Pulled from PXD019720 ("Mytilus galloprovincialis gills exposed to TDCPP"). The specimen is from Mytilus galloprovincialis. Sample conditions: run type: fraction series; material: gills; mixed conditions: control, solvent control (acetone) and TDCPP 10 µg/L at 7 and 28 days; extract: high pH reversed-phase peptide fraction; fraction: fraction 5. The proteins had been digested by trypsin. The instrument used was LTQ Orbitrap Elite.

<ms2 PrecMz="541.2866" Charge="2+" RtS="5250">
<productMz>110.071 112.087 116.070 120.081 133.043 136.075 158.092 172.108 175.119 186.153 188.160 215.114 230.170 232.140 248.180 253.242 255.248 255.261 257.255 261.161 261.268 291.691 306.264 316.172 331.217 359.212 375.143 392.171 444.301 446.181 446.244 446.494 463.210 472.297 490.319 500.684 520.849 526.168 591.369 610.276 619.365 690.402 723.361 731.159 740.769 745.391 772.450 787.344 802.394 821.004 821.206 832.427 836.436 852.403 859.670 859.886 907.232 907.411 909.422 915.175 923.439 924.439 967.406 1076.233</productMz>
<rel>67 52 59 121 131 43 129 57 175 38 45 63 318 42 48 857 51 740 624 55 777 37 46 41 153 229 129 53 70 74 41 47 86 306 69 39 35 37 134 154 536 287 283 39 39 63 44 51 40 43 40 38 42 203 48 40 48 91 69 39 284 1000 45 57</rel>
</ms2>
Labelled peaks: y1 +R at 175.12; y2 +G at 232.14; y3 +C[Carbamidomethyl] at 392.17; y4 +A at 463.21; y5 +F at 610.28; y6 +L at 723.36; b1 +[TMT6plex]-E at 359.21; b2 +L at 472.30; b3 +F at 619.37; b4 +A at 690.40; y1-NH3 at 158.09; y2-NH3 at 215.11; y3-NH3 at 375.14; y4-NH3 at 446.18; b5-H2O at 832.43; a1 at 331.22; a2 at 444.30; a3 at 591.37; immonium R-NH3 at 112.09; immonium F at 120.08; immonium C(cam) at 133.04; tag ion at 230.17
Top candidate: [TMT6plex]-ELFAC[Carbamidomethyl]GR
Assignment confidence: very high
Formula: C44[13C]4H77N12[15N]O13S
Calculated monoisotopic mass: 1080.5589 Da
Precursor mass error: -0.2 ppm
Protein match: MD-2-related lipid-recognition domain-containing protein (MGAL_10B057999, A0A8B6HSA5)
Residues: 363-369
Species: Mytilus galloprovincialis
Termini: one end was not made by the enzyme